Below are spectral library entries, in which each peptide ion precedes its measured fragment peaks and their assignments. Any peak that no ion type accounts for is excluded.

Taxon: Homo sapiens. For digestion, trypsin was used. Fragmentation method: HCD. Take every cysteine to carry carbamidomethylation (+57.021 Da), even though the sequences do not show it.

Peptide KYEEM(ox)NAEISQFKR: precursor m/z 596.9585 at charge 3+
102.054; 15.8% "E immonium"
136.077; 9.2% "Y immonium"
175.119; 14.8% "y1"
198.086; 3.7% "internal-SQ-H2O"
201.089; 3.6% "internal-AE"
216.099; 5.6% "internal-SQ"
292.167; 6.6% "b2"
303.216; 5.7% "y2"
333.193; 12.3% "y5++"
349.149; 11.8% "b5++"
389.737; 12.7% "y6++"
406.168; 15.4% "b6++"
421.212; 5.6% "b3"
441.686; 14.6% "b7++"
450.284; 16.8% "y3"
454.254; 3.7% "y7++"
497.699; 5.3% "b8-NH3++"
506.211; 3.8% "b8++"
550.256; 8.6% "b4"
578.341; 24.0% "y4"
591.294; 11.4% "precursor-NH3+++"
647.364; 8.9% "y5-H2O"
665.371; 100.0% "y5"
684.838; 4.5% "y11++"
697.289; 13.9% "b5"
778.458; 59.5% "y6"
811.326; 31.4% "b6"
830.883; 14.2% "y13++"
907.498; 37.7% "y7"
1011.407; 38.2% "b8"
1497.713; 3.9% "y12"
Conf.: confident